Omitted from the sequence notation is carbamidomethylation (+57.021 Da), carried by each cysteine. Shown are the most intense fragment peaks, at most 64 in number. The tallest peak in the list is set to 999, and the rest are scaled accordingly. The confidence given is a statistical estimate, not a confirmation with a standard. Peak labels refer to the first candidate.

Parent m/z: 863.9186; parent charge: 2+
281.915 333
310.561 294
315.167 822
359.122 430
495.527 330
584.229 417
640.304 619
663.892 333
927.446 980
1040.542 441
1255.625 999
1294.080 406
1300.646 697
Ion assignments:
359.12 b4
640.30 y5
927.45 y7
1040.54 y8
1255.63 y10
Best candidate: GEGDLSQLSK(lac)QYSSR
Match probability: 40%
Observed mass: 1725.823 Da

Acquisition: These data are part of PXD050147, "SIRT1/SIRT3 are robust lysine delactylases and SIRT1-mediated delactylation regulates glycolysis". Sample: Homo sapiens. The study asks whether the sirtuins SIRT1 and SIRT3 remove lysine lactylation (Kla) and which proteins they target. Proteins from wild-type, SIRT1 knockout and SIRT3 knockout HepG2 cells were digested, and lactylated or acetylated peptides were enriched with pan-specific antibodies and quantified. Recorded for this sample: strain: HepG2; material: cells; health: hepatoblastoma; genotype: wild type; extract: lysine lactylation peptide enrichment (pan anti-Kla). The protein sample was treated with trypsin for digestion. Mass spectrometer: Q Exactive HF. Fragmentation method: HCD.